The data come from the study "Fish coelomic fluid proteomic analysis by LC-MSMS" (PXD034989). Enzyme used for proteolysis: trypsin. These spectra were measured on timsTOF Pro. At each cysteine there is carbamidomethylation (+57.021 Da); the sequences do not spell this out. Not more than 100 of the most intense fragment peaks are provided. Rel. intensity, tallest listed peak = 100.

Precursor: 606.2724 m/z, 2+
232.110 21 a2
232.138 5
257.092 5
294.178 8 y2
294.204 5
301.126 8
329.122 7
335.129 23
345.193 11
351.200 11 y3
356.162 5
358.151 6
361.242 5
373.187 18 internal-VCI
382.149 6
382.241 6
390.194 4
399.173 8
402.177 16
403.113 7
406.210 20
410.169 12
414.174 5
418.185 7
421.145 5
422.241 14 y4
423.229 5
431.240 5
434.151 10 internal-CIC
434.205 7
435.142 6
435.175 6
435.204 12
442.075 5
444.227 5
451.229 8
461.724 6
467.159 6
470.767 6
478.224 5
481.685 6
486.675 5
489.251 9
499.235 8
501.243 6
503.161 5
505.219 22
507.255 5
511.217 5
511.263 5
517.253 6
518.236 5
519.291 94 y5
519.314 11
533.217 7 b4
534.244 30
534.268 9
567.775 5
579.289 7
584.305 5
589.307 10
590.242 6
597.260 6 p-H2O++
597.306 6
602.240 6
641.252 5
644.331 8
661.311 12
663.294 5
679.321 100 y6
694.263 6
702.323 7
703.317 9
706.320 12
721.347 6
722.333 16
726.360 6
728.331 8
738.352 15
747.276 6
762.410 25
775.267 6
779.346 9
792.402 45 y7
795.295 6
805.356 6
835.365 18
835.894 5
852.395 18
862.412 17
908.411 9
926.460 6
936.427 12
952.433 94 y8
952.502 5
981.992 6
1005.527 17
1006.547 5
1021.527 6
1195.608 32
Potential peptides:
#1 CVCICPAGFK (prob. 99%)
PTMs: only the fixed ones | Calculated monoisotopic mass: 1210.5297 Da